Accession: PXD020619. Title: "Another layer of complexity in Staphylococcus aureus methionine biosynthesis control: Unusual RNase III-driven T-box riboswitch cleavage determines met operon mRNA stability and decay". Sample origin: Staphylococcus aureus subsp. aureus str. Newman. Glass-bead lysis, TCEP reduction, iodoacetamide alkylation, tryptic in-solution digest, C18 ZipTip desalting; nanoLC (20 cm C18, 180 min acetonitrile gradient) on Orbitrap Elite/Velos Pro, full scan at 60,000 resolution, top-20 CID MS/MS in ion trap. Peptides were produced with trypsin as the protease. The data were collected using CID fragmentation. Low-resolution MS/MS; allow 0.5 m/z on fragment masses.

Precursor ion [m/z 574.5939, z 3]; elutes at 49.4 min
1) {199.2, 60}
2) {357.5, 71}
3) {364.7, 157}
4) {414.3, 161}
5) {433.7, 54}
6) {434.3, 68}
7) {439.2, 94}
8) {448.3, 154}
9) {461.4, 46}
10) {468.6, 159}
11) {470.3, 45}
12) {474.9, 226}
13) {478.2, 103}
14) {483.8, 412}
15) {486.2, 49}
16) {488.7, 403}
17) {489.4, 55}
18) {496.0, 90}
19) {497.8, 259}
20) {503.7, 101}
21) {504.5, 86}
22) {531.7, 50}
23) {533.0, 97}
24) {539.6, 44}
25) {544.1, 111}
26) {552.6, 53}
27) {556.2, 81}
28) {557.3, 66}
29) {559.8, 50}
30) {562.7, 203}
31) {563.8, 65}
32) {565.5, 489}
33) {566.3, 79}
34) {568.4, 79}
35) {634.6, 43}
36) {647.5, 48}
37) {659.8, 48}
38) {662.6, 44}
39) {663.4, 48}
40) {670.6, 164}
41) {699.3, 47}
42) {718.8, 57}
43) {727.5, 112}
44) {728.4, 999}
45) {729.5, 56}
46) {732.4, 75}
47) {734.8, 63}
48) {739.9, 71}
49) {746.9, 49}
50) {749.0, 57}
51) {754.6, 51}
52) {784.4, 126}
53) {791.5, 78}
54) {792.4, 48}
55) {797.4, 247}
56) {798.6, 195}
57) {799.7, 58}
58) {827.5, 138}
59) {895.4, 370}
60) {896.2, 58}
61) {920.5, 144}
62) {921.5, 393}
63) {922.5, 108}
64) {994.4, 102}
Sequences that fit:
1) GATSHYDYVC[Carbamidomethyl]NEVAK[Label:13C(6)15N(2)] (prob. 99%)
Mods: carbamidomethylation on C10 and a heavy SILAC label on K15; Explained intensity: 44%; Bonds covered: 9 of 14; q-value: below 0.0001; Order not shown by the fragments: G1-A2, S4-D7, N11-E12
Labelled peaks: 568.4 (y5); 728.4 (y6); 364.7 (y6++); 827.5 (y7); 414.3 (y7++); 496.0 (y8++); 746.9 (y12++); 797.4 (y13++); 732.4 (b7); 895.4 (b8); 448.3 (b8++); 994.4 (b9); 497.8 (b9++); 699.3 (b12++); 749.0 (b13++); 784.4 (b14++); 439.2 (b8-H2O++); 488.7 (b9-H2O++); 729.5 (y6 13C); 896.2 (b8 13C)